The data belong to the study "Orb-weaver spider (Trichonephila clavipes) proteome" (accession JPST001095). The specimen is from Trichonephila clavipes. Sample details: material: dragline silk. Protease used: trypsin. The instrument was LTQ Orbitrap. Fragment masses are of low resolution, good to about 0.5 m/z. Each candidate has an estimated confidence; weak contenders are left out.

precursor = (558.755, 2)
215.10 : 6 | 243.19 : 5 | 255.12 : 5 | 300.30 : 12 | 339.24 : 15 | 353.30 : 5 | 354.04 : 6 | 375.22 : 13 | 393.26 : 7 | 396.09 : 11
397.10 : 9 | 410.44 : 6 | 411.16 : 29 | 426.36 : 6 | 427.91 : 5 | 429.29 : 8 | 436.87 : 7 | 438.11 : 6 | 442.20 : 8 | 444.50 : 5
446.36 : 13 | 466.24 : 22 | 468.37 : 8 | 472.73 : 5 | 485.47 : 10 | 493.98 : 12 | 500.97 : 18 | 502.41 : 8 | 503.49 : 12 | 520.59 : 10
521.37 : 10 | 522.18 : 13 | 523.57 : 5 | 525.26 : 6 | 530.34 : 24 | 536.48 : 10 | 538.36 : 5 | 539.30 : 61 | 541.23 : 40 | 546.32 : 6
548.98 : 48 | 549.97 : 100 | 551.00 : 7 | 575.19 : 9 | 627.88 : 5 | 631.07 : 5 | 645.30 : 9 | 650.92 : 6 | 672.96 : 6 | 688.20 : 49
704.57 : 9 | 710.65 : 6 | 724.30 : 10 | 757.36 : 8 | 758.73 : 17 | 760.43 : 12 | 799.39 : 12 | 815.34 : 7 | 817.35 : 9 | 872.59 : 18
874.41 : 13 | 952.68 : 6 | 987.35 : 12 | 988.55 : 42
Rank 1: GAGGGQ[Deamidated]GAGGAGGGGK (confidence 0.99)
Modifications: deamidation on Q6
Monoisotopic mass: 1115.4956 Da
Backbone bonds with an ion: 10 of 15
Measured neutral mass: 1115.495 Da
Residues whose order the peaks leave open: G7-G9, G13-K16
Peak assignments: 549.97 (precursor-H2O++), 539.30 (b(8)-H2O), 688.20 (y(10)), 988.55 (y(14)), 411.16 (b(6)-H2O), 530.34 (y(15)++), 466.24 (y(13)++), 874.41 (y(12)), 375.22 (y(5)), 446.36 (y(6)), 799.39 (b(12)), 503.49 (y(7)), 300.30 (b(5) or y(4)-H2O), 724.30 (b(11)-H2O), 817.35 (y(11)), 429.29 (b(6)), 468.37 (b(7)-H2O), 215.10 (a(4))